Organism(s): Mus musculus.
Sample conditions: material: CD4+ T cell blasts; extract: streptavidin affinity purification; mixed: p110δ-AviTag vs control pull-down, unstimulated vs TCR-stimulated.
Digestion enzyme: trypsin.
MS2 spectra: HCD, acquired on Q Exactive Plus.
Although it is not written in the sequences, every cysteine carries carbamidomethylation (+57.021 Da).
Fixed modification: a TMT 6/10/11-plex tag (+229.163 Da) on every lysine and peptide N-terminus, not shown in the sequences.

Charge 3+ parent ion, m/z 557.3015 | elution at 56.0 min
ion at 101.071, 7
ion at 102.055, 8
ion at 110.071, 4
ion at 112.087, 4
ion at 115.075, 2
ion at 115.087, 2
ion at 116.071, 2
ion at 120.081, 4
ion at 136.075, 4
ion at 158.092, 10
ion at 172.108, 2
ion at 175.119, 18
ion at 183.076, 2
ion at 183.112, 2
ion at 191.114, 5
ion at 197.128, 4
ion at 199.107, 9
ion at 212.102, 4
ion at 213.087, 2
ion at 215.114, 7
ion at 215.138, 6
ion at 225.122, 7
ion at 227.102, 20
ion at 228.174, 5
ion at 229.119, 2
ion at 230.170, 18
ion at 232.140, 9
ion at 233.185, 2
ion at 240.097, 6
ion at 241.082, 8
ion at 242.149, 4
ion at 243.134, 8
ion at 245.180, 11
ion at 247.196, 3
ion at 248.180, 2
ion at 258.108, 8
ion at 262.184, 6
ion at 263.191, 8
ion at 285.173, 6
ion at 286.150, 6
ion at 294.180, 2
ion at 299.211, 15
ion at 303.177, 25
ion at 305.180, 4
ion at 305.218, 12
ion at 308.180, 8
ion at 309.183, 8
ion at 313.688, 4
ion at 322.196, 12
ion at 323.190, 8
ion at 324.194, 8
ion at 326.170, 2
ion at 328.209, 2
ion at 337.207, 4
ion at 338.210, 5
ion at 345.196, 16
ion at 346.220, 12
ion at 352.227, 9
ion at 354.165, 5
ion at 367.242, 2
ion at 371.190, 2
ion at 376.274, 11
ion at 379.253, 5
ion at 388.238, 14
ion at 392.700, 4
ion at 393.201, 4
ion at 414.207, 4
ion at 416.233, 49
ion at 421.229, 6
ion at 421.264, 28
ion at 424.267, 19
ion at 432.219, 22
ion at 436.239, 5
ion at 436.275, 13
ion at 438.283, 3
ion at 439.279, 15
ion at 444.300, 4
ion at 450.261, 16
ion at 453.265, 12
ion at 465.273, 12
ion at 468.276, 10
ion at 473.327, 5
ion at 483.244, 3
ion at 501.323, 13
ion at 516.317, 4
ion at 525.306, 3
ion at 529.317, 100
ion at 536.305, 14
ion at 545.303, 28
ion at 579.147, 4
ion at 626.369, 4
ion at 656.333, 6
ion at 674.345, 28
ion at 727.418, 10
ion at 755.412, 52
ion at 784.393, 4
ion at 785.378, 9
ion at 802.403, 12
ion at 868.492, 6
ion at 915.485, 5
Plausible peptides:
1) DALPELQELEAGR: almost certain
Formula: C69[13C]4H121N18[15N]O25
Error: -3.5 ppm
Backbone bonds with an ion: 12 of 12
From protein: Ribosome biogenesis protein SLX9 homolog (Slx9, P58468)
Protein's organism: Mus musculus
Order not shown by the fragments: none
Peak labels:
y1+ 175.119
y2+ 232.140
y3+ 303.177
y4+ 432.219
y5+ 545.303
y6+ 674.345
y7+ 802.403
y8+ 915.485
b1+ 345.196
b2+ 416.233
b3+ 529.317
b4+ 626.369
b5+ 755.412
b6+ 868.492
y1-NH3+ 158.092
y2-NH3+ 215.114
y3-NH3+ 286.150
y4-H2O+ 414.207
y6-H2O+ 656.333
y7-H2O+ 784.393
y7-NH3+ 785.378
y7-H2O++ 392.700
a2+ 388.238
a3+ 501.323
a5+ 727.418
int. PE-CO 199.107
int. EL-CO 215.138
int. EL-H2O 225.122
int. PE 227.102
int. QE-H2O 240.097
int. LQ 242.149
int. EL 243.134
int. QE 258.108
int. ELQ 371.190
imm. Q 101.071
imm. E 102.055
imm. R-NH3 112.087
whole tag 230.170